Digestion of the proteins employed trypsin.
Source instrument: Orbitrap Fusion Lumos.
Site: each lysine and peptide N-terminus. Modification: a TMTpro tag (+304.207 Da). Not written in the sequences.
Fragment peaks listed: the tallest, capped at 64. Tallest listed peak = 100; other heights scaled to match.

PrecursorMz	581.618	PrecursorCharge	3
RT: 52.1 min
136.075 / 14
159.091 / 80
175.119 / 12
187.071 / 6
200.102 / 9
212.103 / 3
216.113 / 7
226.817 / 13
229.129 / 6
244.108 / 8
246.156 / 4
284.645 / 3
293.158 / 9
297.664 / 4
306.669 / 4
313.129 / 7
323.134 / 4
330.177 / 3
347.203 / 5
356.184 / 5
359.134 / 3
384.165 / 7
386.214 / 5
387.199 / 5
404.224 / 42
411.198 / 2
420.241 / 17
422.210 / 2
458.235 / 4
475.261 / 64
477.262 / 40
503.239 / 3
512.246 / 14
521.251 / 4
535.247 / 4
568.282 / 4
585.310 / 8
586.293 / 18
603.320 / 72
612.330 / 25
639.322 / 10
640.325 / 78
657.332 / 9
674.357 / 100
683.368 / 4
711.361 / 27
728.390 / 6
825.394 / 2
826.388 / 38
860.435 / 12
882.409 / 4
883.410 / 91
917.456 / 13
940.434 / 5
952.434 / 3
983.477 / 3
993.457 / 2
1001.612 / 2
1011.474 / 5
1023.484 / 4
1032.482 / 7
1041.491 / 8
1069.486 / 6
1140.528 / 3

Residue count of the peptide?
The peptide has 14 residues.

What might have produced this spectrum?
DGYADGWAQAGTAR 0.99

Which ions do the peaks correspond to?
imm. Y 136.08, imm. W 159.09, y1 175.12, internal AD 187.07, internal AQ 200.10, internal GW-28 216.11, y2-17 229.13, internal GW 244.11, y2 246.16, y6-18^2+ 293.16, y3-17 330.18, y3 347.20, internal DGW 359.13, y4-18 386.21, y4-17 387.20, y4 404.22, b1 420.24, y8-17^2+ 422.21, y5-17 458.24, y5 475.26, b2 477.26, y6-18 585.31, y6-17 586.29, y6 603.32, a3 612.33, b3 640.33, y7-17 657.33, y7 674.36, a4 683.37, b4 711.36, b5 826.39, y8 860.44, b6 883.41, y9 917.46, y10 1032.48, a7 1041.49, b7 1069.49, b8 1140.53

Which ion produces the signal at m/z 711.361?
The ion b4 gives the peak at m/z 711.361; it corresponds to the first 4 residues (DGYA), charge 1+.

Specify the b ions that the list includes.
b1, b2, b3, b4, b5, b6, b7 and b8.

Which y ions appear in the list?
y1, y2, y3, y4, y5, y6, y7, y8, y9 and y10.